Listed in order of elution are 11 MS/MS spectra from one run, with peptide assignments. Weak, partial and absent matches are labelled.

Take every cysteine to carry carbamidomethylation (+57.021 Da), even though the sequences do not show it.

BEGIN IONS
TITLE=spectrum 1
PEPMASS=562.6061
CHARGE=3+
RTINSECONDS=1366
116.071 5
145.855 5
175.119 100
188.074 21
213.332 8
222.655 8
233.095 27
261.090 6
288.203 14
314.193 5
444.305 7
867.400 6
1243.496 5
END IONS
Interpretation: MEDNRTPGPEDIRR 60% / other 40%
Ion assignments: 175.119 -> y1, 233.095 -> a2, 222.655 -> y3++, 444.305 -> y3, 261.090 -> b2, 314.193 -> y2-NH3

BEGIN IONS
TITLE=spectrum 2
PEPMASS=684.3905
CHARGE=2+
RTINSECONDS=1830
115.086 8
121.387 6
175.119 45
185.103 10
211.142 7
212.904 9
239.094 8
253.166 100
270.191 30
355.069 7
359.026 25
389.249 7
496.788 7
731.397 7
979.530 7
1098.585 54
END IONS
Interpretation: LRPAAQAAAETLR 90%
Ion assignments: 253.166 -> b2-NH3, 1098.585 -> y11, 175.119 -> y1, 270.191 -> b2, 731.397 -> y7, 389.249 -> y3, 979.530 -> b10

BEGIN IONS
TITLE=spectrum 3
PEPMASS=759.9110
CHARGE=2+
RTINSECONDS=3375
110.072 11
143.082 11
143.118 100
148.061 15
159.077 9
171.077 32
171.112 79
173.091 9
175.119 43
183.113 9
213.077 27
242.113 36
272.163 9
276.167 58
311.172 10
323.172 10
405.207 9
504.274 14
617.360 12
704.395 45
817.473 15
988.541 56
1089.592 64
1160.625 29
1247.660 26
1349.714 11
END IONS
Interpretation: AVTSATGNLSLVETR 99%
Ion assignments: 143.118 -> a2, 171.112 -> b2, 1089.592 -> y10, 276.167 -> y2, 988.541 -> y9, 704.395 -> y6, 175.119 -> y1, 1160.625 -> y11, 1247.660 -> y12, 817.473 -> y7, 504.274 -> y4, 617.360 -> y5, 272.163 -> b3, 173.091 -> internal AT, 405.207 -> y3, 159.077 -> internal SA

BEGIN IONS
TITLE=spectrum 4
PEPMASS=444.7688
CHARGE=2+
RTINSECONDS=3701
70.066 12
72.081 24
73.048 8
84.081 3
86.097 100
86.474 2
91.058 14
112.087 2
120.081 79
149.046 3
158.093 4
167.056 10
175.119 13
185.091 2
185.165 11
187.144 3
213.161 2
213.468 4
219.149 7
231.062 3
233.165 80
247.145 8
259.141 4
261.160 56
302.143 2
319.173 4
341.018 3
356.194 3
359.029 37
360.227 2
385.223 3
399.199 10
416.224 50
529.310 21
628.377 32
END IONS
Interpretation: LFVLPSGR 99%
Ion assignments: 86.097 -> L/I immonium, 233.165 -> a2, 120.081 -> F immonium, 261.160 -> b2, 416.224 -> y4, 628.377 -> y6, 72.081 -> V immonium, 529.310 -> y5, 175.119 -> y1, 70.066 -> P immonium, 185.165 -> internal VL-CO, 399.199 -> y4-NH3, 247.145 -> internal FV, 219.149 -> internal FV-CO, 319.173 -> y3, 158.093 -> y1-NH3, 213.161 -> internal VL, 302.143 -> y3-NH3, 185.091 -> internal PS, 360.227 -> b3, 112.087 -> R-NH3 immonium

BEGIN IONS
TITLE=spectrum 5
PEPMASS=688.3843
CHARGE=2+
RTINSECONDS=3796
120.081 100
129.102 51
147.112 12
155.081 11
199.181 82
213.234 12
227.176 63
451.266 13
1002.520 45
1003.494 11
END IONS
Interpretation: LLFPGPAKEFEK 90%
Ion assignments: 120.081 -> F immonium, 199.181 -> a2, 227.176 -> b2, 129.102 -> y1-H2O, 1002.520 -> y9, 451.266 -> internal PGPAK, 147.112 -> y1, 155.081 -> internal PG

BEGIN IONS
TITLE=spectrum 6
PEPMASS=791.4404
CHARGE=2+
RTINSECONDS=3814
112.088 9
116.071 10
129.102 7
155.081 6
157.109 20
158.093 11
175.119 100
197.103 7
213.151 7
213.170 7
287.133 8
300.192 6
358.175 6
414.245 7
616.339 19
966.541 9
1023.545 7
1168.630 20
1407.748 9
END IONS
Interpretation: RGVTPLAAAEGLAAER 90%
Ion assignments: 175.119 -> y1, 1168.630 -> y12, 157.109 -> y1-H2O, 616.339 -> y6, 158.093 -> y1-NH3, 1407.748 -> b15, 112.088 -> R-NH3 immonium, 966.541 -> b10, 287.133 -> y2-NH3, 414.245 -> b4, 1023.545 -> b11, 197.103 -> b2-NH3, 358.175 -> y3-NH3

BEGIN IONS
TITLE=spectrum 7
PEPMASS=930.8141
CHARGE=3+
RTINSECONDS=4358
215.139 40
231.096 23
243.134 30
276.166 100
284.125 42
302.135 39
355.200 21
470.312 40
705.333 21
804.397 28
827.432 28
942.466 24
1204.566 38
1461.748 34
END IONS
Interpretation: ETAVVWDKNTGKPVYNAIVWQDTR 90%
Ion assignments: 276.166 -> y2, 284.125 -> b3-H2O, 302.135 -> b3, 1461.748 -> y12, 804.397 -> y6, 231.096 -> b2, 705.333 -> y5

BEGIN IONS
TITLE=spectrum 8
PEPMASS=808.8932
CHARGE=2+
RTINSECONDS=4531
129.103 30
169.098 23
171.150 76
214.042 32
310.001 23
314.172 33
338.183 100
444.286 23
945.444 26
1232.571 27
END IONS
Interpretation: VVDASTVSYLEDYR 90%
Ion assignments: 338.183 -> y2, 171.150 -> a2, 314.172 -> b3, 1232.571 -> y10, 945.444 -> y7

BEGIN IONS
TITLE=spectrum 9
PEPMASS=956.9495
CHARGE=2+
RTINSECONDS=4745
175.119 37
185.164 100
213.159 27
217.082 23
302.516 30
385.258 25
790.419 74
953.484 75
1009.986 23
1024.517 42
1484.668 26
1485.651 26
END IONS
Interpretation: LVDTSDEEAYGAAMATIR 90%
Ion assignments: 185.164 -> a2, 953.484 -> y9, 790.419 -> y8, 1024.517 -> y10, 175.119 -> y1, 213.159 -> b2, 1484.668 -> y14, 217.082 -> internal DT

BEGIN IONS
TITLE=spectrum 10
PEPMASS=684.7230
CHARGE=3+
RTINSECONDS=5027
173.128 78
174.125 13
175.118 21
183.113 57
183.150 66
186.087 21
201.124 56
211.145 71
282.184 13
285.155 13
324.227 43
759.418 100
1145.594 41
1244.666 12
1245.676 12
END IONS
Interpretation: VTVGQPILVGTLDPKEVMR 90%
Ion assignments: 759.418 -> y6, 173.128 -> a2, 211.145 -> internal PI, 183.150 -> internal PI-CO, 183.113 -> b2-H2O, 201.124 -> b2, 324.227 -> internal PIL, 1145.594 -> y10, 186.087 -> internal GQ, 175.118 -> y1, 285.155 -> internal VGQ, 282.184 -> b3-H2O, 1245.676 -> y11 isotope, 1244.666 -> y11

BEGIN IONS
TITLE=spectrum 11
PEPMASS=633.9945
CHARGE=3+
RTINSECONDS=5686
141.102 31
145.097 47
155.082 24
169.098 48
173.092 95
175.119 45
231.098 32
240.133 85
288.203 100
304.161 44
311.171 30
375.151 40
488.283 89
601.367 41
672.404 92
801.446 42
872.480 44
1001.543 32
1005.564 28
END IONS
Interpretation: ATSDIPAAATEAEALAELR 99%
Ion assignments: 288.203 -> y2, 173.092 -> b2, 672.404 -> y6, 488.283 -> y4, 240.133 -> internal PAA, 169.098 -> internal PA, 145.097 -> a2, 175.119 -> y1, 872.480 -> y8, 801.446 -> y7, 601.367 -> y5, 375.151 -> b4, 231.098 -> internal TE, 141.102 -> internal PA-CO, 311.171 -> internal PAAA, 155.082 -> b2-H2O

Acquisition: Material from Microbacterium sp. LEw-1055 was analysed. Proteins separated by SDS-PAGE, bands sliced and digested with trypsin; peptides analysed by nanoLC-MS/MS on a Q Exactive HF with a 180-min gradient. Experimental condition: strain: Viu22. Digestion was done with trypsin. Data acquired on Q Exactive HF.